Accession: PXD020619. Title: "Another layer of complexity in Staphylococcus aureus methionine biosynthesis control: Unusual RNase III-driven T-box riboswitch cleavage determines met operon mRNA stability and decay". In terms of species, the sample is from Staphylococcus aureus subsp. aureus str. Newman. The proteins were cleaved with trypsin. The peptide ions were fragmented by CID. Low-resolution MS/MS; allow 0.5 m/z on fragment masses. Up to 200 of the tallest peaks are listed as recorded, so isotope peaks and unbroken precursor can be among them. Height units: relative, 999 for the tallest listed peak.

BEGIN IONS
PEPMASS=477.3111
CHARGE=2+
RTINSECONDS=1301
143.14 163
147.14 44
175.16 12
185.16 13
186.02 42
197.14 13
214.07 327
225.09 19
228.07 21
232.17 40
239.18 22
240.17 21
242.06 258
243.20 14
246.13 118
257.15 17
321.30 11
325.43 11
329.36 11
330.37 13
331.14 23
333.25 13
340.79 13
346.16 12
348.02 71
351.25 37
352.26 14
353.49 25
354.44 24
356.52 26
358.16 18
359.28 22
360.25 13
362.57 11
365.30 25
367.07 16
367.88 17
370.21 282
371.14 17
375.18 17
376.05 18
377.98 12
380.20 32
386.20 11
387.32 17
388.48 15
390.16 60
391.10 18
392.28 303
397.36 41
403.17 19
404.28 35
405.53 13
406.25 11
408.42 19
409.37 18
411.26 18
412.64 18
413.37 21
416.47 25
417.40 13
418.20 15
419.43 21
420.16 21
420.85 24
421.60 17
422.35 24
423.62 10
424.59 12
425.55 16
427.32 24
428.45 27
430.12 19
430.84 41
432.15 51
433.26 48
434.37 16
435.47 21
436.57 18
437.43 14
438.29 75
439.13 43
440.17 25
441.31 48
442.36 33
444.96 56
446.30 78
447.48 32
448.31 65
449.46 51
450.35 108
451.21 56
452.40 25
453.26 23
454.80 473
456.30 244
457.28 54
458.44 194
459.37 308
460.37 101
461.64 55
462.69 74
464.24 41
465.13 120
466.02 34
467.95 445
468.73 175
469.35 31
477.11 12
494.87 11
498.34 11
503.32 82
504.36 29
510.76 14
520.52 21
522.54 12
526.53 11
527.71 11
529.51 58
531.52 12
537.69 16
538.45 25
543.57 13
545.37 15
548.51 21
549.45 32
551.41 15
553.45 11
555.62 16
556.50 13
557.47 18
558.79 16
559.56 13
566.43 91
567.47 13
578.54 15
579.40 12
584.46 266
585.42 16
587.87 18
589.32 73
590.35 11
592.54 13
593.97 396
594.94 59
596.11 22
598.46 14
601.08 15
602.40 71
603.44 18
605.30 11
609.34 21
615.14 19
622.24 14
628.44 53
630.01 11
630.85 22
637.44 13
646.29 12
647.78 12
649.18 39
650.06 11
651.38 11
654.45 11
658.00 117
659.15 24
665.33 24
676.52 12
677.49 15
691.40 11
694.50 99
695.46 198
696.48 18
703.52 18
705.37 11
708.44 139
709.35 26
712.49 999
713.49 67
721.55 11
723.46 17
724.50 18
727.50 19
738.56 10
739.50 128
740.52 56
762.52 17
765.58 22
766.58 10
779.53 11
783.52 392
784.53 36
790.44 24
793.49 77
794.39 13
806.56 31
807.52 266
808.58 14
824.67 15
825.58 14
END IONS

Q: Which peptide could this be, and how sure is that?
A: (cam)-IAQKPIVK [0.85]

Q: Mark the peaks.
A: 712.49 -> y6, 467.95 -> p-H2O^2, 783.52 -> y7, 214.07 -> a2, 392.28 -> y7^2, 370.21 -> b3, 807.52 -> b7, 584.46 -> y5, 242.06 -> b2, 456.30 -> y4, 695.46 -> y6-NH3, 143.14 -> a1, 708.44 -> b6, 246.13 -> y2, 694.50 -> y6-H2O, 566.43 -> y5-H2O, 713.49 -> y6 13C, 457.28 -> y4 13C, 147.14 -> y1, 784.53 -> y7 13C, 709.35 -> b6 13C, 790.44 -> b7-NH3, 359.28 -> y3, 696.48 -> y6-NH3 13C, 371.14 -> b3 13C, 585.42 -> y5 13C, 808.58 -> b7 13C, 567.47 -> y5-H2O 13C

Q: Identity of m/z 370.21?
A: The peak at m/z 370.21 comes from b3, that is, the first 3 residues (IAQ), charge 1+.

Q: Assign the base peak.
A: At m/z 712.49 the ion is y6, which denotes the last 6 residues (QKPIVK), charge 1+.

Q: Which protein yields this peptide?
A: Dihydrolipoyllysine-residue acetyltransferase component of pyruvate dehydrogenase complex (pdhC, Q59821), residues 376 to 383 (shared; other genes: 1).